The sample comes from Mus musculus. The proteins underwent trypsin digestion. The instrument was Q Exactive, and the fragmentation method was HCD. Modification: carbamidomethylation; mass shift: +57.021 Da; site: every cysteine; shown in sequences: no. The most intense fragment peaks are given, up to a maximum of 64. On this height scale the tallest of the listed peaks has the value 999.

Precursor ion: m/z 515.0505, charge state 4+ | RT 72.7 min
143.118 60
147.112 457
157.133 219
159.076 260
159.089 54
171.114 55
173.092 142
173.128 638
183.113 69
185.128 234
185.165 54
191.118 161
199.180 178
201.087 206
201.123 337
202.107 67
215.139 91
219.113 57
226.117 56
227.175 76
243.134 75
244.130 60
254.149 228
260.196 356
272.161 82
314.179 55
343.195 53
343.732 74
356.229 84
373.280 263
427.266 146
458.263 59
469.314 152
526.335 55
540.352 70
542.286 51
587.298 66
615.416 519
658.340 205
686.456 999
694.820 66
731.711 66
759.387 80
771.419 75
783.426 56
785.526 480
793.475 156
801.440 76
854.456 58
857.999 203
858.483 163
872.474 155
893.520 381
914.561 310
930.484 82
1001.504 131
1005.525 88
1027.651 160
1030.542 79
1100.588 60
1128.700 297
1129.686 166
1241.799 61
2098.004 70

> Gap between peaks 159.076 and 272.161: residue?
Difference 113.085, in line with leucine or isoleucine (L/I) (residue mass 113.084).

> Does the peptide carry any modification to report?
Yes, it is modified: a diglycine remnant of ubiquitin on K15.

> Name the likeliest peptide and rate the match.
ASLAETDKITLEVAK[GG]LIK
P(correct): 99%

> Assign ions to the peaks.
internal VA-CO 143.118
y1 147.112
internal LA-CO 157.133
b2 159.076
internal VA 171.114
internal AE-CO 173.092
internal SL-CO 173.128
internal SL-H2O 183.113
internal LA 185.128
internal LI-CO 199.180
internal AE 201.087
internal SL 201.123
internal IT 215.139
internal LI 227.175
internal LE 243.134
internal DK 244.130
b3-H2O 254.149
y2 260.196
b3 272.161
b4 343.195
y5^2+ 343.732
internal K[GG]L 356.229
y3 373.280
internal AK[GG]L 427.266
internal TDKI 458.263
internal K[GG]LI 469.314
internal VAK[GG]L 526.335
internal AK[GG]LI 540.352
y4 615.416
y5 686.456
y6 785.526
y13^2+ 793.475
y14^2+ 857.999
y15^2+ 893.520
y7 914.561
y8 1027.651
b10 1030.542
y9 1128.700

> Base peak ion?
What appears at m/z 686.456 is y5, namely the last 5 residues (AKLIK), charge 1+.

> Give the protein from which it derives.
V-type proton ATPase catalytic subunit A (Atp6v1a, P50516), residues 499 to 516.